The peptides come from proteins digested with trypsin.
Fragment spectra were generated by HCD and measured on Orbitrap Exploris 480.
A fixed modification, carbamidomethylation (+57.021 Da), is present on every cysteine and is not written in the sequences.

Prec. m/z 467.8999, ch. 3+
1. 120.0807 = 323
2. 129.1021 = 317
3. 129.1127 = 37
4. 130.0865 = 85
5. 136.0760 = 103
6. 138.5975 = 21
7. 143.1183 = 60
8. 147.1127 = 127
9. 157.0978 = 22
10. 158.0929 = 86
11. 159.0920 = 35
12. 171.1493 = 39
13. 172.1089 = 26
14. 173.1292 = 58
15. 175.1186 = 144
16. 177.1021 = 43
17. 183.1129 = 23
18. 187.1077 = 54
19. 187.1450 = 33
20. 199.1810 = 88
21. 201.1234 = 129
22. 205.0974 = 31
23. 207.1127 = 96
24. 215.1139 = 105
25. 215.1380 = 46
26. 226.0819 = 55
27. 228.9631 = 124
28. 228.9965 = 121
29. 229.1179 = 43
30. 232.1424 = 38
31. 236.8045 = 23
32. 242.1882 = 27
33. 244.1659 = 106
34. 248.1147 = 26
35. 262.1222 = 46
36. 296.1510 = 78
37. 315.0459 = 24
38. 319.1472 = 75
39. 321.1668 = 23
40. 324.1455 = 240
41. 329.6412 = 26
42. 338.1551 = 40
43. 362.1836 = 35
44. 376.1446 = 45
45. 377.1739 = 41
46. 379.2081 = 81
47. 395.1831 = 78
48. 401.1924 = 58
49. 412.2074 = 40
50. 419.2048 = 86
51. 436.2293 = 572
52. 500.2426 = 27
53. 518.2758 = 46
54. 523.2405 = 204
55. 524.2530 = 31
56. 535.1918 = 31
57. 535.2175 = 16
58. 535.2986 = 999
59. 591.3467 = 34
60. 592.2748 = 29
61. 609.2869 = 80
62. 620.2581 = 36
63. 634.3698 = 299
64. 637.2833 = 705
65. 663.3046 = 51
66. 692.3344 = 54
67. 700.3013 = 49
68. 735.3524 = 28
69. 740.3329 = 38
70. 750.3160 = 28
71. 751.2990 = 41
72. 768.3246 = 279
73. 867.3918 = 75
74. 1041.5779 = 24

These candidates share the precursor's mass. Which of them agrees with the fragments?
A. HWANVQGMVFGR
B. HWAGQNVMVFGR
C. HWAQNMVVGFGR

Option C. Ion matches (b and y): 5 for A, 5 for B and 14 for C.

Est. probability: 99%
What each peak is:
120.0807	immonium F
129.1021	int VG-CO
129.1127	immonium R
157.0978	int VG
158.0929	y1-NH3
159.0920	immonium W
175.1186	y1
177.1021	int GF-CO
205.0974	int GF
215.1139	y2-NH3
232.1424	y2
262.1222	b4(2+)
296.1510	a2
319.1472	b5(2+)
324.1455	b2
362.1836	y3-NH3
377.1739	b3-H2O
379.2081	y3
395.1831	b3
419.2048	y4-NH3
436.2293	y4
518.2758	y5-NH3
523.2405	b4
535.2986	y5
609.2869	a5
620.2581	b5-NH3
634.3698	y6
637.2833	b5
740.3329	a6
750.3160	b6-H2O
751.2990	b6-NH3
768.3246	b6
867.3918	b7